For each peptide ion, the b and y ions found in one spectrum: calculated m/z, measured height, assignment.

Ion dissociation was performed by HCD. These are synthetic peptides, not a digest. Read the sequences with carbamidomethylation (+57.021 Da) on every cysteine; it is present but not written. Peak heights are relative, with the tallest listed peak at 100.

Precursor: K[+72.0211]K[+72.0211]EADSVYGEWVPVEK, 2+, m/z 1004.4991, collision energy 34
MZ=147.1128|INT=12 = y1
MZ=276.1554|INT=24 = y2
MZ=375.2238|INT=6 = y3
MZ=401.2395|INT=28 = b2
MZ=472.2766|INT=100 = y4
MZ=530.2820|INT=21 = b3
MZ=571.3450|INT=10 = y5
MZ=601.3192|INT=3 = b4
MZ=716.3461|INT=6 = b5
MZ=757.4243|INT=4 = y6
MZ=803.3781|INT=4 = b6
MZ=1106.5516|INT=10 = y9
MZ=1478.7162|INT=5 = y13
MZ=1607.7588|INT=4 = y14

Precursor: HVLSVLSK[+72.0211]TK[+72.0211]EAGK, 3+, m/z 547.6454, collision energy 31
MZ=147.1128|INT=28 = y1
MZ=204.1343|INT=31 = y2
MZ=219.1290|INT=4 = b4^2
MZ=237.1346|INT=56 = b2
MZ=275.1714|INT=38 = y3
MZ=302.6687|INT=9 = y5^2
MZ=350.2187|INT=17 = b3
MZ=353.1925|INT=9 = y6^2
MZ=368.7213|INT=9 = b7^2
MZ=404.2140|INT=20 = y4
MZ=437.2507|INT=31 = b4
MZ=453.2505|INT=8 = y7^2
MZ=468.7793|INT=3 = b8^2
MZ=496.7666|INT=6 = y8^2
MZ=519.3031|INT=17 = b9^2
MZ=536.3191|INT=54 = b5
MZ=553.3086|INT=4 = y9^2
MZ=604.3301|INT=44 = y5
MZ=619.3611|INT=16 = b10^2
MZ=649.4032|INT=52 = b6
MZ=683.8824|INT=1 = b11^2
MZ=705.3777|INT=100 = y6
MZ=736.4352|INT=13 = b7
MZ=905.4938|INT=16 = y7
MZ=936.5513|INT=5 = b8
MZ=992.5259|INT=43 = y8
MZ=1105.6100|INT=1 = y9

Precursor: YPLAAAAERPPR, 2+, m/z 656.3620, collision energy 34
MZ=175.1190|INT=32 = y1
MZ=261.1234|INT=51 = b2
MZ=369.2245|INT=43 = y3
MZ=374.2074|INT=18 = b3
MZ=434.2434|INT=4 = y8^2
MZ=445.2445|INT=17 = b4
MZ=469.7620|INT=9 = y9^2
MZ=516.2817|INT=11 = b5
MZ=525.3256|INT=27 = y4
MZ=526.3040|INT=13 = y10^2
MZ=574.8304|INT=100 = y11^2
MZ=587.3188|INT=4 = b6
MZ=654.3682|INT=4 = y5
MZ=658.3559|INT=5 = b7
MZ=725.4053|INT=11 = y6
MZ=787.3985|INT=11 = b8
MZ=796.4424|INT=22 = y7
MZ=867.4796|INT=24 = y8
MZ=938.5167|INT=22 = y9
MZ=943.4996|INT=26 = b9
MZ=1051.6007|INT=21 = y10
MZ=1148.6534|INT=3 = y11

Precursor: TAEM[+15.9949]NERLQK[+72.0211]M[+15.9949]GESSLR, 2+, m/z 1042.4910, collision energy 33
MZ=173.0921|INT=37 = b2
MZ=175.1190|INT=91 = y1
MZ=288.2030|INT=20 = y2
MZ=302.1347|INT=39 = b3
MZ=375.2350|INT=17 = y3
MZ=449.1701|INT=18 = b4
MZ=462.2671|INT=98 = y4
MZ=591.3097|INT=16 = y5
MZ=648.3311|INT=93 = y6
MZ=692.2556|INT=20 = b6
MZ=795.3665|INT=100 = y7
MZ=995.4826|INT=53 = y8

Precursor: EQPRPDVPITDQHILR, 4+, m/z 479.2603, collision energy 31
MZ=175.1190|INT=100 = y1
MZ=258.1085|INT=29 = b2
MZ=269.6766|INT=15 = y4^2
MZ=288.2030|INT=37 = y2
MZ=304.6612|INT=2 = b5^2
MZ=333.7059|INT=9 = y5^2
MZ=355.1612|INT=1 = b3
MZ=364.8769|INT=18 = y9^3
MZ=391.2194|INT=15 = y6^2
MZ=401.2871|INT=42 = y3
MZ=441.7432|INT=55 = y7^2
MZ=460.2352|INT=3 = b8^2
MZ=498.2853|INT=43 = y8^2
MZ=511.2623|INT=4 = b4
MZ=520.6266|INT=14 = y13^3
MZ=538.3460|INT=24 = y4
MZ=546.8116|INT=42 = y9^2
MZ=552.9775|INT=47 = y14^3
MZ=666.4045|INT=29 = y5
MZ=688.8439|INT=3 = b12^2
MZ=723.3420|INT=10 = b6
MZ=781.4315|INT=45 = y6
MZ=822.4105|INT=13 = b7
MZ=882.4792|INT=74 = y7
MZ=995.5632|INT=6 = y8
MZ=1092.6160|INT=2 = y9

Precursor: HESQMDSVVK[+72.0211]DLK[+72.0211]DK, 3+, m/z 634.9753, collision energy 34
MZ=147.1128|INT=60 = y1
MZ=262.1397|INT=25 = y2
MZ=267.1088|INT=27 = b2
MZ=408.1530|INT=9 = b7^2
MZ=445.7451|INT=13 = y6^2
MZ=462.2558|INT=38 = y3
MZ=482.1994|INT=38 = b4
MZ=495.2793|INT=18 = y7^2
MZ=575.3399|INT=35 = y4
MZ=613.2399|INT=14 = b5
MZ=690.3668|INT=75 = y5
MZ=728.2668|INT=27 = b6
MZ=815.2988|INT=48 = b7
MZ=890.4829|INT=100 = y6
MZ=914.3672|INT=34 = b8
MZ=989.5513|INT=68 = y7
MZ=1013.4357|INT=27 = b9
MZ=1088.6198|INT=5 = y8

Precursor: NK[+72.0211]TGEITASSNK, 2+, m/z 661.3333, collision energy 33
MZ=147.1128|INT=1 = y1
MZ=261.1557|INT=1 = y2
MZ=315.1663|INT=70 = b2
MZ=348.1878|INT=1 = y3
MZ=416.2140|INT=1 = b3
MZ=425.2193|INT=8 = y8^2
MZ=435.2198|INT=2 = y4
MZ=444.2271|INT=1 = b8^2
MZ=504.2538|INT=1 = y10^2
MZ=506.2569|INT=1 = y5
MZ=607.3046|INT=3 = y6
MZ=720.3887|INT=2 = y7
MZ=849.4312|INT=1 = y8
MZ=906.4527|INT=4 = y9
MZ=1007.5004|INT=100 = y10

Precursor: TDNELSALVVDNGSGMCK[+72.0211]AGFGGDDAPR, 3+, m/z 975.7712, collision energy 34
MZ=175.1190|INT=26 = y1
MZ=272.1717|INT=47 = y2
MZ=343.2088|INT=100 = y3
MZ=458.2358|INT=55 = y4
MZ=573.2627|INT=7 = y5
MZ=630.2842|INT=55 = y6

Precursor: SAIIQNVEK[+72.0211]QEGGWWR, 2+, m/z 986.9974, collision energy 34
MZ=159.0764|INT=14 = b2
MZ=175.1190|INT=46 = y1
MZ=272.1605|INT=97 = b3
MZ=361.1983|INT=24 = y2
MZ=385.2445|INT=12 = b4
MZ=513.3031|INT=3 = b5
MZ=547.2776|INT=8 = y3
MZ=604.2991|INT=12 = y4
MZ=627.3461|INT=5 = b6
MZ=661.3205|INT=51 = y5
MZ=726.4145|INT=7 = b7
MZ=790.3631|INT=35 = y6
MZ=918.4217|INT=46 = y7
MZ=943.4814|INT=3 = y15^2
MZ=1118.5377|INT=57 = y8
MZ=1247.5803|INT=100 = y9
MZ=1346.6488|INT=37 = y10
MZ=1460.6917|INT=74 = y11
MZ=1588.7502|INT=45 = y12
MZ=1701.8344|INT=14 = y13